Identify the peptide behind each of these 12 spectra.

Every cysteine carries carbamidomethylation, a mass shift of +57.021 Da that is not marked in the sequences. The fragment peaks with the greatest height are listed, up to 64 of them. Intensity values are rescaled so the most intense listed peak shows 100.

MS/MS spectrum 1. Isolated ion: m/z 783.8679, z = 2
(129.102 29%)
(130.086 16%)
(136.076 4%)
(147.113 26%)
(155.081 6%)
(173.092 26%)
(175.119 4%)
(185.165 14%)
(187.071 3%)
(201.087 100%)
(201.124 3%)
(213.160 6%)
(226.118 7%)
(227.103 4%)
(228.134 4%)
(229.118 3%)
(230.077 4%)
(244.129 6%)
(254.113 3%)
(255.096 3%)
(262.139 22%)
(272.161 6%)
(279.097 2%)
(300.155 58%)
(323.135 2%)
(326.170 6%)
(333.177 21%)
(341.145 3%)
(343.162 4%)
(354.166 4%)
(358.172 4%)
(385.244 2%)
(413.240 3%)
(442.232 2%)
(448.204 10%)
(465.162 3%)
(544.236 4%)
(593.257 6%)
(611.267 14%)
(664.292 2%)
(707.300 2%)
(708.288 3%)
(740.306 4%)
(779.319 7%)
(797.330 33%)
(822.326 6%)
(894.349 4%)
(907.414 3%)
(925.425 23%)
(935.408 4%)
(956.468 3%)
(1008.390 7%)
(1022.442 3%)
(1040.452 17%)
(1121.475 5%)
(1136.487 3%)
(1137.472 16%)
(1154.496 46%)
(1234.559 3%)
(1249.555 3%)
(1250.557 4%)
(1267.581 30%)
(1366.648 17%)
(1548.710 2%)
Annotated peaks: 201.087 -> b2 | 300.155 -> b3 | 1154.496 -> y10 | 797.330 -> y7 | 1267.581 -> y11 | 129.102 -> y1-H2O | 147.113 -> y1 | 173.092 -> a2 | 925.425 -> y8 | 262.139 -> y2 | 333.177 -> y3 | 1040.452 -> y9 | 1366.648 -> y12 | 130.086 -> y1-NH3 | 1137.472 -> y10-NH3 | 611.267 -> y5 | 185.165 -> int. VI-CO | 448.204 -> y4 | 779.319 -> y7-H2O | 244.129 -> y2-H2O | 213.160 -> int. VI | 272.161 -> a3 | 593.257 -> y5-H2O | 343.162 -> int. IND | 136.076 -> imm. Y | 1250.557 -> y11-NH3 | 358.172 -> int. NDK | 228.134 -> int. IN | 740.306 -> y6 | 230.077 -> int. ND | 465.162 -> int. GEYD | 956.468 -> b9 | 1234.559 -> b11 | 1022.442 -> y9-H2O | 413.240 -> b4 | 1136.487 -> y10-H2O | 201.124 -> int. EV-CO | 907.414 -> y8-H2O | 187.071 -> int. GE | 229.118 -> int. EV | 385.244 -> a4 | 279.097 -> int. YD | 442.232 -> int. VIND
Ranked matches:
* AEVINDKGEYDADK | confident
Monoisotopic mass: 1565.7209 Da
Mass error: +0.2 ppm
Measured neutral mass: 1565.721 Da

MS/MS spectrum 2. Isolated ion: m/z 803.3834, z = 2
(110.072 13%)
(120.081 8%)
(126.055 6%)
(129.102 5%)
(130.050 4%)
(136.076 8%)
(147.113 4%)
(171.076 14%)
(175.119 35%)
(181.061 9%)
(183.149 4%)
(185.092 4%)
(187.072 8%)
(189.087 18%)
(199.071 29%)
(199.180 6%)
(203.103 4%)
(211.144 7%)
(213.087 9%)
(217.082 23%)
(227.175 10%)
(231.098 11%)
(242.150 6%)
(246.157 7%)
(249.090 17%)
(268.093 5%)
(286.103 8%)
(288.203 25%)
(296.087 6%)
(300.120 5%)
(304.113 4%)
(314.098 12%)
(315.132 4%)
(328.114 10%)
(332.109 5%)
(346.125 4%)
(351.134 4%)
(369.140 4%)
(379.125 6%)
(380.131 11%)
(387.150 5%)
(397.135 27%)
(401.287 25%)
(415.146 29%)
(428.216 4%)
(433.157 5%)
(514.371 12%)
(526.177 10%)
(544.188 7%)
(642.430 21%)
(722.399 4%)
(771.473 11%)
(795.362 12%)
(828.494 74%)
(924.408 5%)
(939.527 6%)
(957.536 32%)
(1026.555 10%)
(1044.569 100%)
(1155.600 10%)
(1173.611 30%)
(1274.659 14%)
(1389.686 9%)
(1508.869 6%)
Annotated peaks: 1044.569 -> y9 | 828.494 -> y7 | 175.119 -> y1 | 957.536 -> y8 | 1173.611 -> y10 | 199.071 -> b2-H2O | 415.146 -> b4-H2O | 288.203 -> y2 | 401.287 -> y3 | 217.082 -> b2 | 642.430 -> y5 | 189.087 -> a2 | 1274.659 -> y11 | 514.371 -> y4 | 314.098 -> b3-H2O | 771.473 -> y6 | 231.098 -> int. TE | 328.114 -> int. DTE-H2O | 1155.600 -> y10-H2O | 227.175 -> int. II | 1026.555 -> y9-H2O | 213.087 -> int. TE-H2O | 1389.686 -> y12 | 187.072 -> int. EG | 544.188 -> b5-H2O | 939.527 -> y8-H2O | 242.150 -> int. QI | 199.180 -> int. II-CO | 433.157 -> b4 | 332.109 -> b3 | 304.113 -> a3 | 315.132 -> int. GEQ | 428.216 -> int. GEQI | 203.103 -> int. TE-CO | 346.125 -> int. DTE
Ranked matches:
* ESDTESEGEQIILR | confident
Monoisotopic mass: 1604.7530 Da
Mass error: -0.4 ppm
Measured neutral mass: 1604.752 Da

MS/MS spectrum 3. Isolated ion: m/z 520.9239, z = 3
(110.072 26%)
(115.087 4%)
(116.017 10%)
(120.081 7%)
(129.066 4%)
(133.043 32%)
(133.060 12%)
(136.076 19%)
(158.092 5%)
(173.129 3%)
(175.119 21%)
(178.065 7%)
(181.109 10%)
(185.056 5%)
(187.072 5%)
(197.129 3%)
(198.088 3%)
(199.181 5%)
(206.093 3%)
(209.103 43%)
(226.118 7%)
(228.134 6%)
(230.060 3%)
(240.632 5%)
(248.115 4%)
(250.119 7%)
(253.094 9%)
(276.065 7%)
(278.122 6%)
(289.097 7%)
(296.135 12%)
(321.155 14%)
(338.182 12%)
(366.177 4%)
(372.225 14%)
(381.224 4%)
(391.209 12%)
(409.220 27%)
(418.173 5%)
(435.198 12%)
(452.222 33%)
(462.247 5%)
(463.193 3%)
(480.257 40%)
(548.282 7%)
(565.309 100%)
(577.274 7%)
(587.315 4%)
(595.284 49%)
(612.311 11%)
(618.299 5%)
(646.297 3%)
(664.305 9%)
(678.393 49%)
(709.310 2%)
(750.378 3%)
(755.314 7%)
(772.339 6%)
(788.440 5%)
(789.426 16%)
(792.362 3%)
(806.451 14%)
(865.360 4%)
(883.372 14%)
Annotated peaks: 565.309 -> y4 | 678.393 -> y5 | 595.284 -> b6 | 209.103 -> b2 | 480.257 -> b5 | 452.222 -> y3 | 133.043 -> imm. C(cam) | 409.220 -> b4 | 110.072 -> imm. H | 175.119 -> y1 | 136.076 -> imm. Y | 789.426 -> y6-NH3 | 806.451 -> y6 | 883.372 -> b8 | 321.155 -> y2-NH3 | 435.198 -> y3-NH3 | 338.182 -> y2 | 391.209 -> b4-H2O | 296.135 -> b3 | 181.109 -> a2 | 289.097 -> int. CQ | 577.274 -> b6-H2O | 755.314 -> b7 | 276.065 -> int. DC | 548.282 -> y4-NH3 | 228.134 -> int. IN | 278.122 -> b3-H2O | 158.092 -> y1-NH3 | 187.072 -> int. AD | 462.247 -> b5-H2O | 240.632 -> b5^2 | 381.224 -> a4 | 865.360 -> b8-H2O
Ranked matches:
* HASLADCQIINYR | confident
Monoisotopic mass: 1559.7515 Da
Mass error: -1.0 ppm
Measured neutral mass: 1559.750 Da

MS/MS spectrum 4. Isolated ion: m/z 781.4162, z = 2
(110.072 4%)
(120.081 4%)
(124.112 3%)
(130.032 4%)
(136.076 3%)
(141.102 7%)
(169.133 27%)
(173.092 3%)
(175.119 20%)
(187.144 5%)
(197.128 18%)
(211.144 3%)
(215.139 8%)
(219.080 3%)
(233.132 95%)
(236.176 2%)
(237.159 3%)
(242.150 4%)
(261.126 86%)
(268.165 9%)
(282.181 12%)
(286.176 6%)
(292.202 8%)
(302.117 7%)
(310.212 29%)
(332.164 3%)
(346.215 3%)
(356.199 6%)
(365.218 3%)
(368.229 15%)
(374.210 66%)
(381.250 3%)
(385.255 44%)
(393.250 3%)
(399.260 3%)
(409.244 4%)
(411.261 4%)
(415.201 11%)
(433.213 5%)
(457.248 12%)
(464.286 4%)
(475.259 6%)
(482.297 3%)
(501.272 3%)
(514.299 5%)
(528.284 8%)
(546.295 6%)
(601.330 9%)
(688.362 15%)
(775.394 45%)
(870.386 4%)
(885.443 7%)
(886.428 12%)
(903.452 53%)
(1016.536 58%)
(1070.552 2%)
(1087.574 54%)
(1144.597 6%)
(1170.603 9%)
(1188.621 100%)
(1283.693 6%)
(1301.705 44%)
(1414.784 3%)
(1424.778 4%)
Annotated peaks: 1188.621 -> y11 | 233.132 -> a2 | 261.126 -> b2 | 374.210 -> b3 | 1016.536 -> y9 | 1087.574 -> y10 | 903.452 -> y8 | 775.394 -> y7 | 1301.705 -> y12 | 385.255 -> y3 | 310.212 -> b3-CH4SO | 175.119 -> y1 | 197.128 -> b2-CH4SO | 368.229 -> y3-NH3 | 688.362 -> y6 | 457.248 -> b4-H2O | 886.428 -> y8-NH3 | 268.165 -> int. LTA-H2O | 601.330 -> y5 | 1170.603 -> y11-H2O | 215.139 -> int. LT | 528.284 -> b5-H2O | 885.443 -> y8-H2O | 546.295 -> b5 | 286.176 -> int. LTA | 356.199 -> b3-H2O | 1283.693 -> y12-H2O | 475.259 -> b4 | 187.144 -> int. LT-CO | 514.299 -> y4 | 411.261 -> b4-CH4SO | 242.150 -> int. LQ | 211.144 -> int. PL | 1414.784 -> y13 | 482.297 -> b5-CH4SO | 173.092 -> int. TA | 399.260 -> int. LLTA | 346.215 -> a3 | 1070.552 -> y10-NH3
Ranked matches:
* M(ox)LLTALQSSSEPLR | confident
Monoisotopic mass: 1560.8181 Da
Mass error: -0.2 ppm
Measured neutral mass: 1560.818 Da

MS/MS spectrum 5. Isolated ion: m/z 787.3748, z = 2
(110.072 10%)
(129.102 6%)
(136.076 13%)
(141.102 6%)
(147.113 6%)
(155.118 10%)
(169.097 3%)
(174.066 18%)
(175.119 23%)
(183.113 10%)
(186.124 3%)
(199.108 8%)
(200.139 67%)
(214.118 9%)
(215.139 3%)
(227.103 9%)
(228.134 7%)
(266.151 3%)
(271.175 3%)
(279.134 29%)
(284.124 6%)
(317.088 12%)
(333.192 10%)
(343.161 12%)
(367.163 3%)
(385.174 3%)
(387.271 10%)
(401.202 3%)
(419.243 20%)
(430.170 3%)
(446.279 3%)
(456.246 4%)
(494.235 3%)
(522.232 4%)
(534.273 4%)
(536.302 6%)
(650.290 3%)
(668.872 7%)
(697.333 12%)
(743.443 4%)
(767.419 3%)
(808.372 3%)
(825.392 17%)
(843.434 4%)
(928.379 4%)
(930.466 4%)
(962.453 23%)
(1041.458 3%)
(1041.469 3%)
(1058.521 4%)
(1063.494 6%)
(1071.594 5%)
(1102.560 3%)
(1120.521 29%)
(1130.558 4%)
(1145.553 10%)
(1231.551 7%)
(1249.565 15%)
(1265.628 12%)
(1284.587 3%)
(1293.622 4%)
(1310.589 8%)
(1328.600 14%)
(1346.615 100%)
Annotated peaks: 1346.615 -> y11 | 200.139 -> a2 | 1120.521 -> y9 | 962.453 -> y7 | 175.119 -> y1 | 419.243 -> y3 | 825.392 -> y6 | 1249.565 -> y10 | 1328.600 -> y11-H2O | 136.076 -> imm. Y | 697.333 -> y5 | 110.072 -> imm. H | 227.103 -> int. PE | 199.108 -> int. PE-CO | 228.134 -> b2 | 1231.551 -> y10-H2O | 284.124 -> int. PEG | 1063.494 -> y8 | 522.232 -> int. PEGTH | 534.273 -> y4 | 650.290 -> int. PEGTHQ | 808.372 -> y6-NH3 | 385.174 -> int. PEGT
Ranked matches:
* NIPEGTHQYDLMR | confident
Monoisotopic mass: 1572.7355 Da
Mass error: -0.3 ppm
Measured neutral mass: 1572.735 Da

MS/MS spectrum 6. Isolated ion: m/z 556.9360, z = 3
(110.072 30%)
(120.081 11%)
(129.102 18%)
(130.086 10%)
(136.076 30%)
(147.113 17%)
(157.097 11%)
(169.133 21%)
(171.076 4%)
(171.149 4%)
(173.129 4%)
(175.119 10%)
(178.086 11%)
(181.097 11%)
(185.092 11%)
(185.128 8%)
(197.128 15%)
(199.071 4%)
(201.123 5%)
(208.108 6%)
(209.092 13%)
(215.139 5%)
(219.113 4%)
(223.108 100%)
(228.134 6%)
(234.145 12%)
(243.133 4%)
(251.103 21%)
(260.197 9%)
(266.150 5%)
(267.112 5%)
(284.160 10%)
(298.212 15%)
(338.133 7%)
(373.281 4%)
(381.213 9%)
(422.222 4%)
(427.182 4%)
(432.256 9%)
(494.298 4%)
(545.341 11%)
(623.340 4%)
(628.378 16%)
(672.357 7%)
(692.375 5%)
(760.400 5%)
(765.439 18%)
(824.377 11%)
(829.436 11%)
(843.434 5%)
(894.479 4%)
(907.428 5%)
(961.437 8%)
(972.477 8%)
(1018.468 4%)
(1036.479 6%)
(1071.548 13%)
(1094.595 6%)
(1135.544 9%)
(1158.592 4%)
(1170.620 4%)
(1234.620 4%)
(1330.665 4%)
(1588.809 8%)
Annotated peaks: 223.108 -> a2 | 110.072 -> imm. H | 136.076 -> imm. Y | 169.133 -> int. PV-CO | 251.103 -> b2 | 129.102 -> y1-H2O | 147.113 -> y1 | 197.128 -> int. PV | 1071.548 -> y9-CH4SO | 234.145 -> y2 | 185.092 -> int. SP | 157.097 -> int. SP-CO | 120.081 -> imm. F | 130.086 -> y1-NH3 | 284.160 -> int. SPV | 1135.544 -> y9 | 381.213 -> y3 | 972.477 -> y8-CH4SO | 338.133 -> b3 | 1036.479 -> y8 | 907.428 -> y7 | 266.150 -> int. SPV-H2O | 215.139 -> int. EI-CO | 760.400 -> y6 | 843.434 -> y7-CH4SO | 1234.620 -> y10 | 494.298 -> y4 | 1018.468 -> y8-H2O | 243.133 -> int. EI | 1170.620 -> y10-CH4SO | 623.340 -> y5
Ranked matches:
* SYSPVVEM(ox)HEIFSK | confident
Monoisotopic mass: 1667.7865 Da
Mass error: -0.2 ppm
Measured neutral mass: 1667.786 Da

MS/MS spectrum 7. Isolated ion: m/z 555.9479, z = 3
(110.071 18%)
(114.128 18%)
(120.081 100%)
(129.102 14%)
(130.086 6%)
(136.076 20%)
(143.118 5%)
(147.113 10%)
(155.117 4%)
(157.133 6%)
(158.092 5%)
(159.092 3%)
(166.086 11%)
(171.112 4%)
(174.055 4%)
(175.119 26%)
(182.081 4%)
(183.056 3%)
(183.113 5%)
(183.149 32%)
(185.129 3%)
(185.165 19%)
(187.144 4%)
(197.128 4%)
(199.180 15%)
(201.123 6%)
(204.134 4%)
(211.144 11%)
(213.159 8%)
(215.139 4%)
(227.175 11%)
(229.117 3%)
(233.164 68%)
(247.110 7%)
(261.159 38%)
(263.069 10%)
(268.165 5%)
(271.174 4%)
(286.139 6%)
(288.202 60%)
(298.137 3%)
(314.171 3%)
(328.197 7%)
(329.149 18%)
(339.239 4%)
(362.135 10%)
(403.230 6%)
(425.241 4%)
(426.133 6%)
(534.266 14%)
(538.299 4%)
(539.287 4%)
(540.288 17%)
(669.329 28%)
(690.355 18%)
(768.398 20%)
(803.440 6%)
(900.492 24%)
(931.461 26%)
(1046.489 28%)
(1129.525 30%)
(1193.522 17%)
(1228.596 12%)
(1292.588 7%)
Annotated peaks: 120.081 -> imm. F | 233.164 -> a2 | 288.202 -> y2 | 261.159 -> b2 | 1129.525 -> y9-CH4SO | 1046.489 -> y8 | 669.329 -> y5 | 931.461 -> y7 | 175.119 -> y1 | 768.398 -> y6 | 136.076 -> imm. Y | 185.165 -> int. IV-CO | 110.071 -> imm. H | 1193.522 -> y9 | 540.288 -> y4 | 1228.596 -> y10-CH4SO | 263.069 -> int. M(ox)D | 362.135 -> int. VM(ox)D | 213.159 -> int. IV | 1292.588 -> y10 | 247.110 -> int. VM(ox) | 426.133 -> int. M(ox)DY | 403.230 -> y3 | 201.123 -> int. VE-CO | 158.092 -> y1-NH3 | 271.174 -> y2-NH3 | 229.117 -> int. VE
Ranked matches:
* IFIVM(ox)DYVEHDLR | confident
Monoisotopic mass: 1664.8232 Da
Mass error: -0.8 ppm
Measured neutral mass: 1664.822 Da

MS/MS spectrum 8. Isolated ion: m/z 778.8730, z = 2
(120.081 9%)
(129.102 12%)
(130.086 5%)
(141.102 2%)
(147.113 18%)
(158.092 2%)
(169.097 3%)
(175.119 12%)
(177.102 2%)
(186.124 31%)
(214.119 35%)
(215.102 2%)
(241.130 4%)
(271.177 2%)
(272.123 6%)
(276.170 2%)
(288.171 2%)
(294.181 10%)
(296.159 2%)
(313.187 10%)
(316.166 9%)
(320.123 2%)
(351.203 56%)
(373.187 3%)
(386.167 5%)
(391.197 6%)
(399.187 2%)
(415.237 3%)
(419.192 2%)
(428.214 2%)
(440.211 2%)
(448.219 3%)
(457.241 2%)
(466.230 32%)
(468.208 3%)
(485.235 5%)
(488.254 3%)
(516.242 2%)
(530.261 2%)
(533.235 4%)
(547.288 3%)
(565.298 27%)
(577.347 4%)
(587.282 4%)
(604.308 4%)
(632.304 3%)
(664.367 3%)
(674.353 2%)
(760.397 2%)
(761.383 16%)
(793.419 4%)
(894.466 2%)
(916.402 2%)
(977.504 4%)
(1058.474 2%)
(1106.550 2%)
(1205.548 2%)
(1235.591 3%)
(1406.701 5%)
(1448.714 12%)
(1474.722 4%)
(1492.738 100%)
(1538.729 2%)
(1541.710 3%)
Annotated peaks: 175.119 -> y1 | 120.081 -> imm. F | 793.419 -> y7 | 977.504 -> y9-CH4SO | 241.130 -> b2-NH3 | 577.347 -> y5 | 1235.591 -> y11-CH4SO | 894.466 -> y8 | 1058.474 -> b10-CH4SO | 271.177 -> y2-NH3 | 1205.548 -> b11-CH4SO | 1106.550 -> y10-CH4SO | 916.402 -> b8-CH4SO | 516.242 -> b4 | 158.092 -> y1-NH3
Ranked matches:
* TREEM(ox)TSEAAFLR | fairly confident
Monoisotopic mass: 1555.7301 Da
Mass error: +0.9 ppm
Measured neutral mass: 1555.731 Da

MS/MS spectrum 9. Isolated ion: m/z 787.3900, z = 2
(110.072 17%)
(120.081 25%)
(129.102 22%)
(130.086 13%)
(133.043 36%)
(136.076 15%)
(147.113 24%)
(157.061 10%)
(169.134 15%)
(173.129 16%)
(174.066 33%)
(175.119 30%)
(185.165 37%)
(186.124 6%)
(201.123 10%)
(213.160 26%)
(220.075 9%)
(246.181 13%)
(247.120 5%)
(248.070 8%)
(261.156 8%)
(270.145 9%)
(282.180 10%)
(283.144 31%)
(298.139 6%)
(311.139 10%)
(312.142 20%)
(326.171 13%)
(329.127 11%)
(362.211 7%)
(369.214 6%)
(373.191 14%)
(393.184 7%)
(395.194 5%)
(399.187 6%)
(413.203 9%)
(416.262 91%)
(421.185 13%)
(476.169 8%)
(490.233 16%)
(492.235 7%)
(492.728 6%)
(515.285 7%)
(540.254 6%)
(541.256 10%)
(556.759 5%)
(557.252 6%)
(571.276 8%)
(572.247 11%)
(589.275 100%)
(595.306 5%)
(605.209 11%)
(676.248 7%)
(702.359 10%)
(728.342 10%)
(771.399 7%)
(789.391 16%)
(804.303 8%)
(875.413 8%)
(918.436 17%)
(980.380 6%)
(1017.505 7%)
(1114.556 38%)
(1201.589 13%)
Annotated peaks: 589.275 -> y5 | 1114.556 -> y10 | 185.165 -> a2 | 133.043 -> imm. C(cam) | 213.160 -> b2 | 147.113 -> y1 | 129.102 -> y1-H2O | 918.436 -> y8 | 789.391 -> y7 | 373.191 -> b3 | 1201.589 -> y11 | 326.171 -> int. PVE | 421.185 -> y3 | 130.086 -> y1-NH3 | 329.127 -> int. PAC | 572.247 -> y5-NH3 | 702.359 -> y6 | 282.180 -> int. LPA | 413.203 -> int. SPVE | 261.156 -> y2 | 1017.505 -> y9 | 369.214 -> int. SLPA
Ranked matches:
* VLCSPVESLPACNK | confident
Monoisotopic mass: 1572.7640 Da
Mass error: +0.9 ppm
Measured neutral mass: 1572.765 Da

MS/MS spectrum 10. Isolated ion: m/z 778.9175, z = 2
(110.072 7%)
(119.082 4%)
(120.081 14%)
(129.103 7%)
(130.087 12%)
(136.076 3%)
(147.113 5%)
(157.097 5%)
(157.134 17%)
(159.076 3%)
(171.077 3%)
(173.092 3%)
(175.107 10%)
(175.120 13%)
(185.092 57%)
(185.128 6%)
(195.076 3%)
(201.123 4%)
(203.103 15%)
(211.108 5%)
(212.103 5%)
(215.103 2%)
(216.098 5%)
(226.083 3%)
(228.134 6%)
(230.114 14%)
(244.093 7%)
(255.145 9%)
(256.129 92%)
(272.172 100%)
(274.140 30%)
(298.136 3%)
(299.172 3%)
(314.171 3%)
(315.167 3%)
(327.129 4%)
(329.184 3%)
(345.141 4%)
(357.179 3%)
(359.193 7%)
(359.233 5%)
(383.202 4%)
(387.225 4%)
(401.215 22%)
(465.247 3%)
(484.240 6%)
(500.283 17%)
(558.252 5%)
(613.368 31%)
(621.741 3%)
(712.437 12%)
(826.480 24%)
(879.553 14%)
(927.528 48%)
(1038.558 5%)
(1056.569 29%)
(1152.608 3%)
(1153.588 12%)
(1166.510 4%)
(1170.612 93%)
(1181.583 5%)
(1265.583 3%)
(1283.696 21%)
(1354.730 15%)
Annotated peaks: 272.172 -> y2 | 1170.612 -> y10 | 256.129 -> b3-H2O | 185.092 -> b2-H2O | 927.528 -> y8 | 613.368 -> y5 | 274.140 -> b3 | 1056.569 -> y9 | 826.480 -> y7 | 401.215 -> y3 | 1283.696 -> y11 | 500.283 -> y4 | 157.134 -> int. AI-CO | 203.103 -> b2 | 1354.730 -> y12 | 175.120 -> y1 | 712.437 -> y6 | 1153.588 -> y10-NH3 | 175.107 -> a2 | 255.145 -> y2-NH3 | 244.093 -> int. NE | 228.134 -> int. IN | 185.128 -> int. AI | 484.240 -> b5-NH3 | 1038.558 -> y9-H2O | 216.098 -> int. TN | 387.225 -> b4 | 327.129 -> int. NET-H2O | 383.202 -> y3-H2O | 345.141 -> int. NET | 173.092 -> int. TA | 299.172 -> int. AIN | 315.167 -> int. TNV | 357.179 -> int. INE | 1152.608 -> y10-H2O | 226.083 -> int. NE-H2O
Ranked matches:
* TTAINETNVLVEPR | confident
Monoisotopic mass: 1555.8206 Da
Mass error: -0.1 ppm
Measured neutral mass: 1555.820 Da

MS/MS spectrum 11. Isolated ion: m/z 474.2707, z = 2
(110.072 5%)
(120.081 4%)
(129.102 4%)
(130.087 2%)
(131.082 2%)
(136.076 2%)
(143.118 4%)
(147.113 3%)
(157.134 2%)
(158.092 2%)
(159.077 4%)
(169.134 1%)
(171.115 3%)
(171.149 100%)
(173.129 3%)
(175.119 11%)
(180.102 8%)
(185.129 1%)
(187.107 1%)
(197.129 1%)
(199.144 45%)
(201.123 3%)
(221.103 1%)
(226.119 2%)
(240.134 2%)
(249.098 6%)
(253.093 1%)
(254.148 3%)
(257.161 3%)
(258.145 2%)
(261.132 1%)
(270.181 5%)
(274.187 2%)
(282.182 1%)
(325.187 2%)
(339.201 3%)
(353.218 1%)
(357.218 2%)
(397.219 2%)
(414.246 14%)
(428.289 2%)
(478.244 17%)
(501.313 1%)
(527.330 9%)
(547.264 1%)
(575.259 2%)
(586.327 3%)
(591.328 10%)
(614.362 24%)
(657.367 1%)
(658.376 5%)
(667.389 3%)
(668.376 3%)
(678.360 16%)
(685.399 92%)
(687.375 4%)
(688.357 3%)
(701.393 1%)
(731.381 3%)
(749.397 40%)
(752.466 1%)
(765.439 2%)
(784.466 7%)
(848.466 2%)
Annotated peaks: 171.149 -> a2 | 685.399 -> y7-CH4SO | 199.144 -> b2 | 749.397 -> y7 | 614.362 -> y6-CH4SO | 478.244 -> y4 | 678.360 -> y6 | 414.246 -> y4-CH4SO | 175.119 -> y1 | 591.328 -> y5 | 527.330 -> y5-CH4SO | 784.466 -> y8-CH4SO | 270.181 -> b3 | 159.077 -> int. AS | 143.118 -> int. VA-CO | 171.115 -> int. VA | 731.381 -> y7-H2O | 173.129 -> int. SL-CO | 339.201 -> b4-H2O | 257.161 -> y2-NH3 | 201.123 -> int. SL | 240.134 -> int. VAS-H2O | 848.466 -> y8 | 274.187 -> y2 | 258.145 -> int. VAS | 131.082 -> int. AS-CO | 158.092 -> y1-NH3
Ranked matches:
* VVASLGM(ox)VR | confident
Monoisotopic mass: 946.5270 Da
Mass error: -0.1 ppm
Measured neutral mass: 946.527 Da

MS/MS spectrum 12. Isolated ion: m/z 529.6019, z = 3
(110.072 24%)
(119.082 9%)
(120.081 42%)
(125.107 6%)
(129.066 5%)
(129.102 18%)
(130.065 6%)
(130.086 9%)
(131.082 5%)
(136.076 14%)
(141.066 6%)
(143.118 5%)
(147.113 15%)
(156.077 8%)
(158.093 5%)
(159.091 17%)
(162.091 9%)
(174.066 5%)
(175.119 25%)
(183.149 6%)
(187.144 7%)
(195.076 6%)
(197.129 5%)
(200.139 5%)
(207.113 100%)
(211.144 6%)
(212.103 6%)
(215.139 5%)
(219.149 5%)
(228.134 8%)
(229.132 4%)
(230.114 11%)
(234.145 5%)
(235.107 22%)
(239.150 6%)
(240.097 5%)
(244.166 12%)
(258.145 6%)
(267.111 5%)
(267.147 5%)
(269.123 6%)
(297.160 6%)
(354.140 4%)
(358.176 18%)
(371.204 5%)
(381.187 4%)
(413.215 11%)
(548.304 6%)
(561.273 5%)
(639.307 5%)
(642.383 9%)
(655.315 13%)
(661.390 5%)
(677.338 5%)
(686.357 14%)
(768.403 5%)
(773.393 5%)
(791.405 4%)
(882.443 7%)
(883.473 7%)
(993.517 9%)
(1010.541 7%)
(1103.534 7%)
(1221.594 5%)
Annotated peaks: 207.113 -> y3^2 | 120.081 -> imm. F | 110.072 -> imm. H | 235.107 -> b2 | 129.102 -> y1-H2O | 147.113 -> y1 | 655.315 -> y5 | 413.215 -> y3 | 230.114 -> int. TQ | 130.086 -> y1-NH3 | 228.134 -> int. NL | 187.144 -> int. LT-CO | 882.443 -> y7 | 258.145 -> y2-H2O | 212.103 -> int. TQ-H2O | 197.129 -> int. LT-H2O | 1221.594 -> y10-H2O | 215.139 -> int. LT | 267.111 -> int. HE | 200.139 -> int. NL-CO | 561.273 -> y9-NH3^2 | 768.403 -> y6
Ranked matches:
* SFLTQQNLNQHEK | confident
Monoisotopic mass: 1585.7849 Da
Mass error: -0.6 ppm
Measured neutral mass: 1585.784 Da

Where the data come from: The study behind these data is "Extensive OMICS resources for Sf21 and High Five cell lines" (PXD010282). Organisms in this study: Spodoptera frugiperda and Trichoplusia ni. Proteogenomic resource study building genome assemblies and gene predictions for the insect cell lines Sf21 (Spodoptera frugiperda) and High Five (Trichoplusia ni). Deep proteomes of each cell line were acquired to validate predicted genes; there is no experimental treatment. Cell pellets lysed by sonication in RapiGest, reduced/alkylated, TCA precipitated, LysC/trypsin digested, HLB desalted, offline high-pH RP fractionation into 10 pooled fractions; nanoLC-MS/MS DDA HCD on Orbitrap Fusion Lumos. The digesting enzyme was trypsin. Fragment peaks have been charge-reduced to 1+ wherever their charge could be determined.